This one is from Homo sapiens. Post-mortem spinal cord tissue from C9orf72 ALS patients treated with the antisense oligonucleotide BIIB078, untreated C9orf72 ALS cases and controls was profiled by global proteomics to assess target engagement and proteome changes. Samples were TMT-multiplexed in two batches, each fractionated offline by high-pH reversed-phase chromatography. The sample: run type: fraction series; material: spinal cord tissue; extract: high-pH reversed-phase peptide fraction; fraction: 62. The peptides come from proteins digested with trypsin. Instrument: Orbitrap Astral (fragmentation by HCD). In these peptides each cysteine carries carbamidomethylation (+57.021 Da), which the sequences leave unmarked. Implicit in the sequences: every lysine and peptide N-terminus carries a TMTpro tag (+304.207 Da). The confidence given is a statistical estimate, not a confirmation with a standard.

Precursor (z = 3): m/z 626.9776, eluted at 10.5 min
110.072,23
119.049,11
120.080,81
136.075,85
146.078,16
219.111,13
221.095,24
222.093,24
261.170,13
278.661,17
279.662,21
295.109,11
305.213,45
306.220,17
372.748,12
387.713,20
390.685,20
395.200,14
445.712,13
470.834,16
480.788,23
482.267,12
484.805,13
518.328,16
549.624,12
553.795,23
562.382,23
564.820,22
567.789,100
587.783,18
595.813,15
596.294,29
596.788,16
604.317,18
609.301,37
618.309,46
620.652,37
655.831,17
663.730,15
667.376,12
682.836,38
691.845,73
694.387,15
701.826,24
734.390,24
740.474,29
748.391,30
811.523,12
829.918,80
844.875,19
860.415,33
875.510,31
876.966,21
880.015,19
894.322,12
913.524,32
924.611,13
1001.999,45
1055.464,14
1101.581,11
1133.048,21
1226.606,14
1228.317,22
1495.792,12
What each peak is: immonium F 120.080; immonium Y 136.075; y2 221.095; whole tag 305.213; b4-H2O^2 387.713; b5-NH3^2 445.712; b7^2 567.789; b8-H2O^2 609.301; b8^2 618.309; b9-H2O^2 682.836; b9^2 691.845; b10^2 748.391; b11^2 829.918
Top hit: RDESDINTFIYMA [0.90]
PTMs: only the fixed ones
Theoretical neutral mass: 1877.9154 Da
Precursor error: -2.4 ppm
Intensity explained: 41%
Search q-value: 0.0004
Protein match: Cullin-5 (CUL5, Q93034)
Precursor neutral mass: 1877.911 Da